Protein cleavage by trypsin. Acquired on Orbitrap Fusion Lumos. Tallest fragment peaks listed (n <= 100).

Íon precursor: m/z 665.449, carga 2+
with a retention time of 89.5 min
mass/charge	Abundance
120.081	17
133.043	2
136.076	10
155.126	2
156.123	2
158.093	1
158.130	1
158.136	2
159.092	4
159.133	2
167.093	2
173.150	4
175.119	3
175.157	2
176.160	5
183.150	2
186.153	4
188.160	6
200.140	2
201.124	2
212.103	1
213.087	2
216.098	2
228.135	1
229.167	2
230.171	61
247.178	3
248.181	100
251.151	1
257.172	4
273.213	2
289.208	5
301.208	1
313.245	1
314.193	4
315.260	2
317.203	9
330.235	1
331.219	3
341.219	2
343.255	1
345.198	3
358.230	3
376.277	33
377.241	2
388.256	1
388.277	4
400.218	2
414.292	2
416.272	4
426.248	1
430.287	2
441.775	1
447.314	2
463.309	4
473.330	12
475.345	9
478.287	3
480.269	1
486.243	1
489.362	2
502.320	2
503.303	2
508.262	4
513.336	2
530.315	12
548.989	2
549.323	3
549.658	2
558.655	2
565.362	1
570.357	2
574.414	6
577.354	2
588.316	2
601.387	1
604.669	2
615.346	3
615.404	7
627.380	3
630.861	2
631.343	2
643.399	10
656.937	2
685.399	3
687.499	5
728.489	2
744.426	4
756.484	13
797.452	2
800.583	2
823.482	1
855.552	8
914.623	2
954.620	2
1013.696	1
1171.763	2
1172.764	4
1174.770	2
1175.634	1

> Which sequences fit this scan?
[TMT6plex]-SVNLLVVK[TMT6plex]
Confidence: high

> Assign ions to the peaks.
y1 at 376.277 | y2 at 475.345 | y3 at 574.414 | y4 at 687.499 | y5 at 800.583 | y6 at 914.623 | y7 at 1013.696 | b1 at 317.203 | b2 at 416.272 | b3 at 530.315 | b4 at 643.399 | b5 at 756.484 | b6 at 855.552 | b7 at 954.620 | a1 at 289.208 | a2 at 388.277 | a3 at 502.320 | a4 at 615.404 | a5 at 728.489 | precursor-NH3++ at 656.937 | internal NLL at 341.219 | intact tag at 230.171

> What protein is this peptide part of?
Cytoskeleton-associated protein 5 (Ckap5, A2AGT5), residues 1667 to 1674.

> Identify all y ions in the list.
y1, y2, y3, y4, y5, y6 and y7.